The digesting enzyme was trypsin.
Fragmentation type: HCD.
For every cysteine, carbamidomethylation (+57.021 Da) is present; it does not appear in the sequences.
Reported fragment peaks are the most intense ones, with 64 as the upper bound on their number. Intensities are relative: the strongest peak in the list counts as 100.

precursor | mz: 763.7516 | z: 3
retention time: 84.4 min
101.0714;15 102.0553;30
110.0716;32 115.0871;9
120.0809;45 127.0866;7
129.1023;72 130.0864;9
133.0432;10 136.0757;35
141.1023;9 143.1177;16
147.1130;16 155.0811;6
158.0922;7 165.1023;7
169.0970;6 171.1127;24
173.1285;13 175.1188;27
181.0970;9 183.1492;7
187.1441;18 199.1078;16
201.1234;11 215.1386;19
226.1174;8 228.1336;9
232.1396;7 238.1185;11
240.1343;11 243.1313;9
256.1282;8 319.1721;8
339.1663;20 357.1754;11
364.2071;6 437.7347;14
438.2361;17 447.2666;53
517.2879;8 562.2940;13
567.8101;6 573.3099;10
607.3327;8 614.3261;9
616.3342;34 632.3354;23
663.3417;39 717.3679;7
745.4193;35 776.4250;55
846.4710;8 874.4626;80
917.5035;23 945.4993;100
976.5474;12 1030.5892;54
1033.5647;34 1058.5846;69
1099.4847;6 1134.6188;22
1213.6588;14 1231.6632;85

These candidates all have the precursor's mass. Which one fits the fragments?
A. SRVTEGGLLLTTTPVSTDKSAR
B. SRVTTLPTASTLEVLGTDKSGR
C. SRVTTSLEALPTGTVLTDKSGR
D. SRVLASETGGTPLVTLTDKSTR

Option C, SRVTTSLEALPTGTVLTDKSGR. Counting the matched b and y ions gives 4 for A, 6 for B, 20 for C and 1 for D.

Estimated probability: 99%
Peak identities: 102.06 immonium E | 158.09 y1-NH3 | 171.11 internal PT-CO | 173.13 internal VT-CO | 175.12 y1 | 181.10 internal PT-H2O | 187.14 internal LT-CO | 199.11 internal PT | 201.12 internal VT | 215.14 internal LT | 232.14 y2 | 238.12 internal PTG-H2O | 243.13 internal LE | 256.13 internal PTG | 319.17 y3 | 357.18 internal PTGT | 364.21 b7-H2O++ | 437.73 b8++ | 447.27 y4 | 517.29 y10++ | 562.29 y5 | 567.81 y11++ | 607.33 y12-H2O++ | 614.33 b6-H2O | 616.33 y12++ | 632.34 b6 | 663.34 y6 | 745.42 b7 | 776.43 y7 | 846.47 a8 | 874.46 b8 | 917.50 a9 | 945.50 b9 | 976.55 y9 | 1030.59 a10 | 1033.56 y10 | 1058.58 b10 | 1134.62 y11 | 1213.66 y12-H2O | 1231.66 y12